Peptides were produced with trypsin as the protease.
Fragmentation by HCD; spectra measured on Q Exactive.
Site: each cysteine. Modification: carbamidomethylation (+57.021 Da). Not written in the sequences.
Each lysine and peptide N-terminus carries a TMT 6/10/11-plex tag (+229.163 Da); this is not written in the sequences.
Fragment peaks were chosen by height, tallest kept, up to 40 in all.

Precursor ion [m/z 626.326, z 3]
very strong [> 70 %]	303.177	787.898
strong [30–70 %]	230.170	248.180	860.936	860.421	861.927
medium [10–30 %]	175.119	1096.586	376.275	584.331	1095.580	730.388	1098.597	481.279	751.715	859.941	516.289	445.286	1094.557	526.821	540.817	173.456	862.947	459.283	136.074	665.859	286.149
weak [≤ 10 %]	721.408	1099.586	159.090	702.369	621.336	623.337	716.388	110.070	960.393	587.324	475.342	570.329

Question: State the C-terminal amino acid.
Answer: Arginine, symbol R.

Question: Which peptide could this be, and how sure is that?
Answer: KGSWYSYEDQR, very high, 99%

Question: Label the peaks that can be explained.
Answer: [(136.074, "immonium Y"), (159.090, "immonium W"), (175.119, "y1"), (230.170, "tag ion"), (286.149, "y2-NH3"), (303.177, "y2"), (459.283, "b4²⁺"), (540.817, "b5²⁺"), (584.331, "b6²⁺"), (665.859, "b7²⁺"), (730.388, "b8²⁺"), (787.898, "b9²⁺"), (960.393, "y7")]

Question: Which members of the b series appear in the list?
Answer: b4, b5, b6, b7, b8 and b9.

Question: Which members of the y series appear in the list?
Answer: y1, y2 and y7.

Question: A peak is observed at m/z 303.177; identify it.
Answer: m/z 303.177: y2, the last 2 residues (QR), charge 1+.